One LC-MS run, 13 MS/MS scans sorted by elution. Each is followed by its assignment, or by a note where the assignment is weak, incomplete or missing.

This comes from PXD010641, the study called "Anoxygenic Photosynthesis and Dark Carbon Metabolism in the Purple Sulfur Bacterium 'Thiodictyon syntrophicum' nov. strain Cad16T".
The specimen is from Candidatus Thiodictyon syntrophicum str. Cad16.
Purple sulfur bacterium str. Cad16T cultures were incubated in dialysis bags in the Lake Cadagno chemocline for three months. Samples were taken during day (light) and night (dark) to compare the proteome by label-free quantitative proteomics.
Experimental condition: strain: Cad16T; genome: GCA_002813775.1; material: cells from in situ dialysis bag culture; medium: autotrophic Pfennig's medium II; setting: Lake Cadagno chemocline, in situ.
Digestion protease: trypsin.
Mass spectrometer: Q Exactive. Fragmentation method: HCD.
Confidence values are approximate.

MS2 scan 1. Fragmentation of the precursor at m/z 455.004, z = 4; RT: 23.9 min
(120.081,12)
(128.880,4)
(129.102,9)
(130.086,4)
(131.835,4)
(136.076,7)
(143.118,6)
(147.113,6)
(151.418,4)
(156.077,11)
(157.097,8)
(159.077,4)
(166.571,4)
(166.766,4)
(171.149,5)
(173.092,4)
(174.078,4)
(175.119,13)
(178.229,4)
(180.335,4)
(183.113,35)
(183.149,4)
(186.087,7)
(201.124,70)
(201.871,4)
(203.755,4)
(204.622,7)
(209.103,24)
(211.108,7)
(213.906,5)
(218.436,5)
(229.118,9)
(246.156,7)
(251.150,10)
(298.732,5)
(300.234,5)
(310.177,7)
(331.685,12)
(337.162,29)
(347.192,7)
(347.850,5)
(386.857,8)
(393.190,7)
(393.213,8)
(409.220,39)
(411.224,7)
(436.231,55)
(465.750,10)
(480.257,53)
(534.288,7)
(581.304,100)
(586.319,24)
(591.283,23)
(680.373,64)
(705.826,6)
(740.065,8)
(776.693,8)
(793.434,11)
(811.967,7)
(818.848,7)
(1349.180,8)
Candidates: {"AHQVPLAGLHNNPAHLK": "90%"}
Fragment ions: 129.102 y1-H2O, 130.086 y1-NH3, 147.113 y1, 209.103 b2, 331.685 y6-NH3++, 337.162 b3, 436.231 b4, 465.750 y8++, 586.319 y11++, 793.434 y7
Further peaks fit a co-eluting peptide: EVVTAYAR (2+), giving 175.119 y1, 229.118 b2, 246.156 y2, 409.220 y3, 480.257 y4, 581.304 y5, 680.373 y6

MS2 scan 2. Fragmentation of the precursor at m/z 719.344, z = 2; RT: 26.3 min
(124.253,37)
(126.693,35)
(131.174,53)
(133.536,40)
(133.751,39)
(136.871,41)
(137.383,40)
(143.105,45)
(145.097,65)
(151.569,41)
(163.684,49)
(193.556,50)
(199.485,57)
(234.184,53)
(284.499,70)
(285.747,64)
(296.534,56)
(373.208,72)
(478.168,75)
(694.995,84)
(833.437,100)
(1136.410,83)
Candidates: unknown

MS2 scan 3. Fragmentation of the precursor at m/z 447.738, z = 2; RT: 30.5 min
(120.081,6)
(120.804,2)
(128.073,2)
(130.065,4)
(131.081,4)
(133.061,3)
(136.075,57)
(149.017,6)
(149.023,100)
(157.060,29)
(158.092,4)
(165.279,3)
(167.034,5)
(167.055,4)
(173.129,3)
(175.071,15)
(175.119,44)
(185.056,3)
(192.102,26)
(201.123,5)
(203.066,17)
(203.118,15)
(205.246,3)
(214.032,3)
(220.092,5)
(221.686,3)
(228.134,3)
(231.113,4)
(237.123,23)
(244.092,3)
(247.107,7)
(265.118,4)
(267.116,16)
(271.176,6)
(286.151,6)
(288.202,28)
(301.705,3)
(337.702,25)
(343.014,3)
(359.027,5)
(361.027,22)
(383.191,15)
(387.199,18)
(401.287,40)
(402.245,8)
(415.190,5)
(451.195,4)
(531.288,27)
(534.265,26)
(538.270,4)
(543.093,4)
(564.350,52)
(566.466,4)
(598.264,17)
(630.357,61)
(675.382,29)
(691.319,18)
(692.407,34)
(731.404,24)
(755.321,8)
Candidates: {"YTVELNR": "85%"}
Fragment ions: 136.075 Y immonium, 158.092 y1-NH3, 175.119 y1, 237.123 a2, 247.107 b2-H2O, 265.118 b2, 402.245 y3, 531.288 y4, 630.357 y5, 731.404 y6

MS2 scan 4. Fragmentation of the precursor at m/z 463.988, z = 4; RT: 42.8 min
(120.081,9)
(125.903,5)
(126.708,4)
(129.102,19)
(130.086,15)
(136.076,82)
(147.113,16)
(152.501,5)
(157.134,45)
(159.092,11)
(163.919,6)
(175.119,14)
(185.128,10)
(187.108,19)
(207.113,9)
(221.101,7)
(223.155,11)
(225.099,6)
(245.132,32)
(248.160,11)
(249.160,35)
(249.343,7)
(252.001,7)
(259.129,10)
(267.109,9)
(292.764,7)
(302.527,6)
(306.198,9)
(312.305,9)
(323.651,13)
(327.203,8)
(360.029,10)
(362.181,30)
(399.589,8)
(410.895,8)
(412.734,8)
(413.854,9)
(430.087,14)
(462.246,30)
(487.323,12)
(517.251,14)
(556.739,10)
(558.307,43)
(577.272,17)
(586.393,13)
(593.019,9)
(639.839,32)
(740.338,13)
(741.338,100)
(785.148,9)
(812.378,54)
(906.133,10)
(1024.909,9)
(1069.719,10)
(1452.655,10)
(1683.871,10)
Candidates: {"HLEHESFYSHVLNLK": "90%"}
Fragment ions: 120.081 F immonium, 129.102 y1-H2O, 130.086 y1-NH3, 136.076 Y immonium, 147.113 y1, 223.155 a2, 259.129 b4++, 323.651 b5++, 327.203 int VLN, 362.181 b3-H2O, 487.323 y4, 517.251 b4, 556.739 b9-H2O++, 586.393 y5

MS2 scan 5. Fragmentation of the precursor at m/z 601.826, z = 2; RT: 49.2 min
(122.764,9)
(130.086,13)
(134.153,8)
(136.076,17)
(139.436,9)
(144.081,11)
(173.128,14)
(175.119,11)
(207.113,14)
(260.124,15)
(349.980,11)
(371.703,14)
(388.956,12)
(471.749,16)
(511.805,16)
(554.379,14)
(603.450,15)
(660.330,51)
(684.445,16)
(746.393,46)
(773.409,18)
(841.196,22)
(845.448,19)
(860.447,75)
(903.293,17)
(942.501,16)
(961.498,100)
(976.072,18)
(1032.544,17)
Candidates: {"AGITSLEEINR": "85%", "GAITSFARHSR": "5%"}
Another sequence also explains some of the peaks.
Fragment ions, assuming the first: 175.119 y1, 660.330 y5, 773.409 y6, 860.447 y7, 961.498 y8

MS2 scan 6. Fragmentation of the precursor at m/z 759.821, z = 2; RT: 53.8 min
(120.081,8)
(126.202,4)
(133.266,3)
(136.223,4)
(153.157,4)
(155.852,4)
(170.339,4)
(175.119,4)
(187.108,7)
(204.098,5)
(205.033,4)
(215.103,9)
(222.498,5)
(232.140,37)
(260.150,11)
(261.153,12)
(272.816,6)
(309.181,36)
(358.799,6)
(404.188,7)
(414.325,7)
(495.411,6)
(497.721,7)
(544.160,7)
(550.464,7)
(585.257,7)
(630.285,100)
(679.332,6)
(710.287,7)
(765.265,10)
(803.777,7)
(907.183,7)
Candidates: unknown

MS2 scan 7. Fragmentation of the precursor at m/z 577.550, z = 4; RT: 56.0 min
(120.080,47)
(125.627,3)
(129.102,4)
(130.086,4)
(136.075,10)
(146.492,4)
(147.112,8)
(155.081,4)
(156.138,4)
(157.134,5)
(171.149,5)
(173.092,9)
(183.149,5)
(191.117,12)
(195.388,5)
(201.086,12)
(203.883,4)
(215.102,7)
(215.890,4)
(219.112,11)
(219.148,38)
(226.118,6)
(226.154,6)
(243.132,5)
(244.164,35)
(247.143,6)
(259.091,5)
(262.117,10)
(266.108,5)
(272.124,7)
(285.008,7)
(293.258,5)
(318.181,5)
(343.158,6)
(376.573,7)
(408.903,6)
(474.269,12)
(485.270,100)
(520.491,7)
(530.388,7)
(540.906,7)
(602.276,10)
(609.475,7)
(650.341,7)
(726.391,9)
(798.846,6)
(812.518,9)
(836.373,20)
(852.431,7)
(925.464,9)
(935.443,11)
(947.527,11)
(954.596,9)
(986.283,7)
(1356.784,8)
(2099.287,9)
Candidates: {"VFNPDYEREPLPQELHVPK": "90%"}
Fragment ions: 120.080 F immonium, 129.102 y1-H2O, 130.086 y1-NH3, 136.075 Y immonium, 147.112 y1, 219.148 a2, 226.154 y2-H2O, 244.164 y2, 247.143 b2, 474.269 y8++, 925.464 y15++, 947.527 y8
Further peaks fit a co-eluting peptide: AFVSFPGDADK (2+), giving 219.112 b2, 318.181 b3, 602.276 y6, 836.373 y8, 935.443 y9

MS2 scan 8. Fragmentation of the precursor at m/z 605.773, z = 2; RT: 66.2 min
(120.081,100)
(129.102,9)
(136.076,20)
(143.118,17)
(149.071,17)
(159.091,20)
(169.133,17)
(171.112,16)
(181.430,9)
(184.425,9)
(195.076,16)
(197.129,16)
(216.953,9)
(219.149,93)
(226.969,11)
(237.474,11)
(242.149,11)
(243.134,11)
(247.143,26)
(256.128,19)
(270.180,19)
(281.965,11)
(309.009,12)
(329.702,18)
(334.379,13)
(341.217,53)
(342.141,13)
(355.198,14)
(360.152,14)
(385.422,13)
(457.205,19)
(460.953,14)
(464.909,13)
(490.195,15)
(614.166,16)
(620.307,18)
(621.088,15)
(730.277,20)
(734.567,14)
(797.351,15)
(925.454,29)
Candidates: none found

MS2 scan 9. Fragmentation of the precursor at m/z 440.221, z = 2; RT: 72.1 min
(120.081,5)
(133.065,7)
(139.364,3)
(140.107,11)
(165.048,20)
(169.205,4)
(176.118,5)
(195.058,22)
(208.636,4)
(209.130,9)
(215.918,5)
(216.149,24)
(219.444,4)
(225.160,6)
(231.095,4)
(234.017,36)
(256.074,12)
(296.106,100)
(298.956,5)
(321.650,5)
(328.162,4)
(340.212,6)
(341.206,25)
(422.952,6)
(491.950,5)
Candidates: none found

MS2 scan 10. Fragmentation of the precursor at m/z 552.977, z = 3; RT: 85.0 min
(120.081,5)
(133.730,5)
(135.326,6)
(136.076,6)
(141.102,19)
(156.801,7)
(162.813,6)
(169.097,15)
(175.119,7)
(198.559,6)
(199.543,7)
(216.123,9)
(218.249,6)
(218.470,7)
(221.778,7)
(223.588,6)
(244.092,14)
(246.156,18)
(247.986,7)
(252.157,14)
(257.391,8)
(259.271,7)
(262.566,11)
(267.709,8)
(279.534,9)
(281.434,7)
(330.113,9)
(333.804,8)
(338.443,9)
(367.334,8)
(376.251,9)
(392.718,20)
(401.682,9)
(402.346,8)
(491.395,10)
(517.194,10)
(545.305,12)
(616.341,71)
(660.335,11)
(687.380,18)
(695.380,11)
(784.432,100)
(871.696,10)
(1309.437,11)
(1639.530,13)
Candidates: unknown

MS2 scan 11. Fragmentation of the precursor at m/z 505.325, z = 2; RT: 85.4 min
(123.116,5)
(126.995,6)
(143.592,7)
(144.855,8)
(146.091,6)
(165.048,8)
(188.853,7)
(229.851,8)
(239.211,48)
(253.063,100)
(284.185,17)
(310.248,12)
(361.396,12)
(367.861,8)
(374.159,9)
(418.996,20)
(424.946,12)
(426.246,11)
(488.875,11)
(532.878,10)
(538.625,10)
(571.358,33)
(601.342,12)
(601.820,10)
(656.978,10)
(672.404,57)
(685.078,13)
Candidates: no reliable match

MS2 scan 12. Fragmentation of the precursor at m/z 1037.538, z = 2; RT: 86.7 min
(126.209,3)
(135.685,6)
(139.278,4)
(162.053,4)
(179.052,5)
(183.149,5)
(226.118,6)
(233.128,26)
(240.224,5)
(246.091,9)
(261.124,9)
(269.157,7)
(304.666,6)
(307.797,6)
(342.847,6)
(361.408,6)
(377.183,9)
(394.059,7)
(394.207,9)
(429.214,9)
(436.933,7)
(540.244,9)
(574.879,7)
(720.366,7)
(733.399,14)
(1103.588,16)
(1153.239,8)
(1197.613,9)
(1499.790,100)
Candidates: {"GAPYSVPLADGEALPFSQVR": "60%"}
Fragment ions: 226.118 b3, 233.128 int PY-CO, 261.124 int PY, 733.399 y6, 1103.588 y10, 1499.790 y14

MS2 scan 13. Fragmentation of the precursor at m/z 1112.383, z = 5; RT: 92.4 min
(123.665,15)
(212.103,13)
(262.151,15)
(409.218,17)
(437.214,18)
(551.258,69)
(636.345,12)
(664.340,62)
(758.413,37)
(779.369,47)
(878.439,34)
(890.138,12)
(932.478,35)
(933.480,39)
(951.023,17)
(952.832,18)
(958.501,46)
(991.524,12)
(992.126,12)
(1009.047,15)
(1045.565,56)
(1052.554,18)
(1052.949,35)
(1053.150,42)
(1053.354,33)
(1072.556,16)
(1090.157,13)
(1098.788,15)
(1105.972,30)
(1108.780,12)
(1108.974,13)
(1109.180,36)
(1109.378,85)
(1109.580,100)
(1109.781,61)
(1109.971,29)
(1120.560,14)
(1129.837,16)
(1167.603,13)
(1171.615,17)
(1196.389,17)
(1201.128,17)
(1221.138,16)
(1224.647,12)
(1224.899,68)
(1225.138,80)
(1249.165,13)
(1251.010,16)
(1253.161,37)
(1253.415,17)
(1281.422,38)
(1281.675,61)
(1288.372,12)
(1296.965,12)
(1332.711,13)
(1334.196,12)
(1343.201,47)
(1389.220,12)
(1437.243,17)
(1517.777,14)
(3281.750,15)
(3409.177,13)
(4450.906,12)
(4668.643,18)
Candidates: unassigned